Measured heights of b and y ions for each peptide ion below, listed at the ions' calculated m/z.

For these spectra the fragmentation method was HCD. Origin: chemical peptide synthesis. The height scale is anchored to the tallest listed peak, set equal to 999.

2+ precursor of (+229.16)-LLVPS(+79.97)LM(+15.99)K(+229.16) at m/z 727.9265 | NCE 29
- 343.2543 (210) = b1
- 376.2757 (130) = y1
- 450.7268 (30) = y5++
- 456.3383 (350) = b2
- 523.3112 (20) = y2
- 555.4067 (999) = b3
- 636.3952 (80) = y3
- 900.4464 (140) = y5
- 999.5147 (20) = y6
- 1112.5988 (30) = y7

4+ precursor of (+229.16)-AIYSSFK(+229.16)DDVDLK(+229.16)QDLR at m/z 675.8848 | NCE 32
- 175.1190 (54) = y1
- 288.2030 (591) = y2
- 301.2073 (21) = b1
- 414.2914 (21) = b2
- 501.3189 (193) = y6++
- 608.3666 (129) = y8++
- 628.3762 (21) = b7++
- 664.3867 (11) = b4
- 665.8801 (54) = y9++
- 685.8896 (64) = b8++
- 724.0836 (32) = b13+++
- 743.4031 (172) = b9++
- 763.0826 (21) = y15+++
- 766.7698 (21) = b14+++
- 800.7773 (21) = y16+++
- 805.1121 (999) = b15+++
- 842.8068 (54) = b16+++
- 850.4508 (204) = b11++

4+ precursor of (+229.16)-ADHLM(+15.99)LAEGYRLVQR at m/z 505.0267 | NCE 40
- 175.1190 (270) = y1
- 277.1502 (330) = b3++
- 301.2073 (70) = b1
- 303.1775 (60) = y2
- 333.6923 (120) = b4++
- 336.2192 (10) = y5++
- 402.2459 (80) = y3
- 407.2100 (150) = b5++
- 416.2343 (999) = b2
- 417.7509 (40) = y6++
- 446.2616 (220) = y7++
- 463.7520 (40) = b6++
- 499.2705 (20) = b7++
- 510.7829 (80) = y8++
- 515.3300 (150) = y4
- 546.3015 (240) = y9++
- 553.2932 (669) = b3
- 602.8435 (300) = y10++
- 666.3773 (70) = b4
- 676.3612 (30) = y11++

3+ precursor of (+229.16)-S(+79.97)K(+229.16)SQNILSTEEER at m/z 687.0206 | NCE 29
- 175.1190 (739) = y1
- 304.1616 (999) = y2
- 377.7169 (80) = b2++
- 397.1686 (190) = b1
- 421.2329 (50) = b3++
- 433.2041 (270) = y3
- 485.2622 (170) = b4++
- 542.2836 (370) = b5++
- 562.2467 (60) = y4
- 598.8257 (410) = b6++
- 655.3677 (719) = b7++
- 663.2944 (160) = y5
- 750.3264 (509) = y6
- 813.9288 (80) = b10++
- 831.9467 (210) = y12++
- 863.4105 (549) = y7
- 878.4501 (150) = b11++
- 942.9714 (90) = b12++
- 976.4946 (160) = y8
- 1090.5375 (150) = y9
- 1305.6281 (60) = y11

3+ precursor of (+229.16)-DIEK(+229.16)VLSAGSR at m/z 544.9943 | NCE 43
- 175.1190 (819) = y1
- 262.1510 (50) = y2
- 319.1725 (100) = y3
- 345.1971 (999) = b1
- 390.2096 (180) = y4
- 458.2812 (250) = b2
- 472.7945 (739) = b4++
- 477.2416 (320) = y5
- 522.3287 (549) = b5++
- 523.8296 (190) = y8++
- 578.8707 (330) = b6++
- 587.3238 (320) = b3
- 588.3509 (160) = y9++
- 590.3256 (280) = y6
- 622.3867 (330) = b7++
- 644.8929 (390) = y10++
- 657.9053 (130) = b8++
- 686.4160 (170) = b9++
- 689.3940 (200) = y7
- 729.9321 (250) = b10++

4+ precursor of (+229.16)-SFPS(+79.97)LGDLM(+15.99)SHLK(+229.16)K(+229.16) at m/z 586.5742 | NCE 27
- 328.5637 (80) = y4+++
- 357.5744 (80) = y5+++
- 367.2704 (180) = y2++
- 376.2757 (120) = y1
- 406.5862 (170) = y6+++
- 423.8125 (270) = y3++
- 444.2809 (999) = y7+++
- 464.2707 (160) = b2
- 482.6232 (160) = y8+++
- 492.3419 (280) = y4++
- 501.6303 (280) = y9+++
- 535.8580 (859) = y5++
- 539.3250 (460) = y10+++
- 609.3757 (529) = y6++
- 627.3421 (50) = y12+++
- 665.9177 (110) = y7++
- 723.4312 (70) = y8++
- 749.3359 (30) = b11++
- 751.9419 (150) = y9++
- 1013.4542 (110) = b7

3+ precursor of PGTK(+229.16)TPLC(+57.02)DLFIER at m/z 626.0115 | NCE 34
- 155.0815 (463) = b2
- 175.1190 (755) = y1
- 256.1292 (219) = b3
- 304.1616 (146) = y2
- 307.1972 (901) = b4++
- 357.7210 (828) = b5++
- 406.2474 (390) = b6++
- 417.2456 (268) = y3
- 462.7894 (317) = b7++
- 476.7315 (73) = y7++
- 542.8047 (171) = b8++
- 564.3140 (658) = y4
- 581.7999 (755) = y9++
- 600.3182 (707) = b9++
- 613.3871 (341) = b4
- 632.3237 (73) = y10++
- 656.8602 (244) = b10++
- 677.3981 (755) = y5
- 714.4348 (512) = b5
- 730.3945 (146) = b11++
- 786.9365 (49) = b12++
- 792.4250 (585) = y6
- 810.9527 (195) = y11++
- 851.4578 (49) = b13++
- 861.4765 (268) = y12++
- 889.9872 (536) = y13++
- 924.5716 (49) = b7
- 952.4557 (999) = y7
- 1065.5398 (292) = y8
- 1162.5925 (950) = y9
- 1263.6401 (73) = y10